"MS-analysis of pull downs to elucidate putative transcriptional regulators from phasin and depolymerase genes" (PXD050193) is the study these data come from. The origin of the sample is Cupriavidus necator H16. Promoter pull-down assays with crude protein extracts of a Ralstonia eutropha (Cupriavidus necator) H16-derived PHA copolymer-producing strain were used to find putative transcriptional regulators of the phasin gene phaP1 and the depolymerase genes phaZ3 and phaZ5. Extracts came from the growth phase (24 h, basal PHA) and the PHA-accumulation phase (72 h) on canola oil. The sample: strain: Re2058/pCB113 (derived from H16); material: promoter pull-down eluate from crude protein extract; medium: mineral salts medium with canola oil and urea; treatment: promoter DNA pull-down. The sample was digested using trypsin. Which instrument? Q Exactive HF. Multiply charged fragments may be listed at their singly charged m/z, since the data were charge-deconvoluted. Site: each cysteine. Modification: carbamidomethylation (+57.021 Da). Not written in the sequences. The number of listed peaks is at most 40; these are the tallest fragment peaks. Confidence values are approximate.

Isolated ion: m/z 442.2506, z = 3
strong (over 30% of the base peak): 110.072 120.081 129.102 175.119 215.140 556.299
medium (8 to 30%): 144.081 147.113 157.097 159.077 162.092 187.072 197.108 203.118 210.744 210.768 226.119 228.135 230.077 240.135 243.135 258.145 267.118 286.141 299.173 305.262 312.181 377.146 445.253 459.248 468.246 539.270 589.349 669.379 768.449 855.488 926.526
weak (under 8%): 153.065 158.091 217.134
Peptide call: IEGVASVLPFHR [99%]
Modified residues: none
Calculated monoisotopic mass: 1323.7299 Da
Precursor mass error: +0.0 ppm
Cleavages seen: 9 of 11
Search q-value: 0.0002
Observed mass: 1323.730 Da
Annotated peaks:
175.119	y1
312.181	y2
459.248	y3
556.299	y4
669.379	y5
768.449	y6
855.488	y7
926.526	y8
243.135	b2
158.091	y1-NH3
539.270	y4-NH3
215.140	a2
129.102	int. GV-CO
157.097	int. GV
159.077	int. AS
187.072	int. EG
228.135	int. GVA
240.135	int. VAS-H2O
258.145	int. VAS
286.141	int. EGV
110.072	immonium H
120.081	immonium F